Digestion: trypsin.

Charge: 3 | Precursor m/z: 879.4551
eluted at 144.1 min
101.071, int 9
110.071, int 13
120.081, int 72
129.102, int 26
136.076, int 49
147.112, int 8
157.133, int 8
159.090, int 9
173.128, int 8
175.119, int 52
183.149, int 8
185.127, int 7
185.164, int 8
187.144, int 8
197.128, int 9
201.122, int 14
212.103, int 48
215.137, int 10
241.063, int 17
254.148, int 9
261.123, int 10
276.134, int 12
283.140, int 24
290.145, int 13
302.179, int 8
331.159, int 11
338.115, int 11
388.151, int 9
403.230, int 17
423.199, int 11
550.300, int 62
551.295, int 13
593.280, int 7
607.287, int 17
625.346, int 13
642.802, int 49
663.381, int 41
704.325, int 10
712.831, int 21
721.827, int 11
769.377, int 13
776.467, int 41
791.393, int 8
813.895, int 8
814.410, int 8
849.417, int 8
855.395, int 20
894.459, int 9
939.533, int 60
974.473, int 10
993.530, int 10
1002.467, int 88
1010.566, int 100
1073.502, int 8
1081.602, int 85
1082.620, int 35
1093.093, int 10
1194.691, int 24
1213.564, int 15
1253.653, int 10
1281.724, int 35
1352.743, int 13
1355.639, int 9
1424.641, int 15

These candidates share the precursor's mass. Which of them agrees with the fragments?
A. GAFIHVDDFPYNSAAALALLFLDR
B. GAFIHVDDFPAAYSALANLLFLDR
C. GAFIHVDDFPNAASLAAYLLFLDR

The answer is GAFIHVDDFPNAASLAAYLLFLDR, option C.

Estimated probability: 99%
Explained peaks:
mz,ion
101.07,a2
110.07,Imm-H
120.08,Imm-F
136.08,Imm-Y
157.13,int LA-28
173.13,int SL-28
175.12,y1
185.13,int LA
201.12,int SL
212.10,int PN
276.13,b3
283.14,int PNA
290.15,y2
403.23,y3
550.30,y4
607.29,b11^2
625.35,b6
642.80,b12^2
663.38,y5
712.83,b14-18^2
721.83,b14^2
769.38,b15-18^2
776.47,y6
813.90,b16^2
849.42,b17^2
855.40,b8
939.53,y7
974.47,a9
993.53,y8-17
1002.47,b9
1010.57,y8
1081.60,y9
1194.69,y10
1213.56,b11
1281.72,y11
1352.74,y12
1355.64,b13
1424.64,b14-18